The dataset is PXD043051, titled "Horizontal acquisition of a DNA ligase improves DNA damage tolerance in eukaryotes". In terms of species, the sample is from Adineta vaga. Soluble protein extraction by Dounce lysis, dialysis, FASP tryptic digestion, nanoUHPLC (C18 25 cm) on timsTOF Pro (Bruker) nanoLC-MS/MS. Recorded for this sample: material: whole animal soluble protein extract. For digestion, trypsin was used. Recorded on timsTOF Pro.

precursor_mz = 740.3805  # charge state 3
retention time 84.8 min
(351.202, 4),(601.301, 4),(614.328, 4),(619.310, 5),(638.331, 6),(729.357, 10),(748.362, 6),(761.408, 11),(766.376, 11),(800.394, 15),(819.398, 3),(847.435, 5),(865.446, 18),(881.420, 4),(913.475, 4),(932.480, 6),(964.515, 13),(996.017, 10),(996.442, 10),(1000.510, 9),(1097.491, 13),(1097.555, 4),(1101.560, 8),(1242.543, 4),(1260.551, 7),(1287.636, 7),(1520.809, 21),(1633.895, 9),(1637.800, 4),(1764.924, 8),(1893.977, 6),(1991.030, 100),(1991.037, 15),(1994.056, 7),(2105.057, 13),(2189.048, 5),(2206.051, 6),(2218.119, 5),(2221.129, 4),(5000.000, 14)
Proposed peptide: YKDQVGQLWTSLADYYIR - 90%
Cleavages seen: 8 of 17 | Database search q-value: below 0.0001 | Measured neutral mass: 2218.120 Da
Peak labels:
b10-H2O 2+: 601.301
y4: 614.328
y5: 729.357
y6: 800.394
b7: 819.398
y7: 913.475
b8: 932.480
y8: 1000.510
y9: 1101.560
y10: 1287.636